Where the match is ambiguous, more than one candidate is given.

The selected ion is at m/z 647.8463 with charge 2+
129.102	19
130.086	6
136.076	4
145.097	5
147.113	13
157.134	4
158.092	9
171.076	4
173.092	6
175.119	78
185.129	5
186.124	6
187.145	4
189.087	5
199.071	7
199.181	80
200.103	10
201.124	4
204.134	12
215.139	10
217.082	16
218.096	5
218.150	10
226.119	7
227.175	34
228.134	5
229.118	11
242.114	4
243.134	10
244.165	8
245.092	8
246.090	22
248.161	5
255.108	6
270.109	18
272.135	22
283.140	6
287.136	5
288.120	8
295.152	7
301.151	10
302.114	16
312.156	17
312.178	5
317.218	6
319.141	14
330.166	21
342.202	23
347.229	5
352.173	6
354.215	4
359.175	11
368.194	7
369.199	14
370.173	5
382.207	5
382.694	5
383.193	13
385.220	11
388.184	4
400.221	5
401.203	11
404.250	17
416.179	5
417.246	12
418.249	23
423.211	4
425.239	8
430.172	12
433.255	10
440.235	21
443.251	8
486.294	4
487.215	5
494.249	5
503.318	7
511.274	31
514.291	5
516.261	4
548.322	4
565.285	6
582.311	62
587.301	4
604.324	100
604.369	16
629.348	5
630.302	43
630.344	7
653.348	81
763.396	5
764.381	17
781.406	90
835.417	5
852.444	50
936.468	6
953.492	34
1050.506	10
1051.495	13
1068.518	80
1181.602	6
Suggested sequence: LLDTAQAAAAGHR, probability 99%
Chemical formula: C54H91N19O18
Precursor error: -0.7 ppm
Intensity explained: 62%
From protein: Lysosomal alpha-mannosidase (MAN2B1, O00754)
Protein positions: 845-857
Fragment annotation:
  781.406 y8
  653.348 y7
  199.181 a2
  1068.518 y11
  175.119 y1
  582.311 y6
  852.444 y9
  227.175 b2
  953.492 y10
  511.274 y5
  342.202 b3
  440.235 y4
  330.166 internal-LDT
  270.109 internal-DTA-H2O
  312.156 internal-LDT-H2O
  764.381 y8-NH3
  217.082 internal-DT
  369.199 y3
  1051.495 y11-NH3
  229.118 internal-LD
  401.203 internal-LDTA
  301.151 internal-TAQ
  200.103 internal-AQ
  1050.506 y11-H2O
  158.092 y1-NH3
  288.120 internal-DTA
  425.239 b4-H2O
  443.251 b4
  295.152 y2-NH3
  199.071 internal-DT-H2O
  352.173 y3-NH3
  565.285 y6-NH3
  283.140 internal-TAQ-H2O
  936.468 y10-NH3
  173.092 internal-TA
  1181.602 y12
  312.178 y2
  382.694 y8-NH3²⁺
  835.417 y9-NH3
  494.249 y5-NH3
  514.291 b5
  145.097 internal-TA-CO
  416.179 internal-DTAQ
  189.087 internal-DT-CO
  201.124 internal-LD-CO
  423.211 y4-NH3
  486.294 a5

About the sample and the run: Taxon: Homo sapiens. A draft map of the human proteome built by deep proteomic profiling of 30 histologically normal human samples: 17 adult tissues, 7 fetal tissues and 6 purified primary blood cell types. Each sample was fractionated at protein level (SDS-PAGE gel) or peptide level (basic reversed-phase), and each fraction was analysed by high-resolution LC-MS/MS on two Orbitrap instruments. Acquired with HCD fragmentation.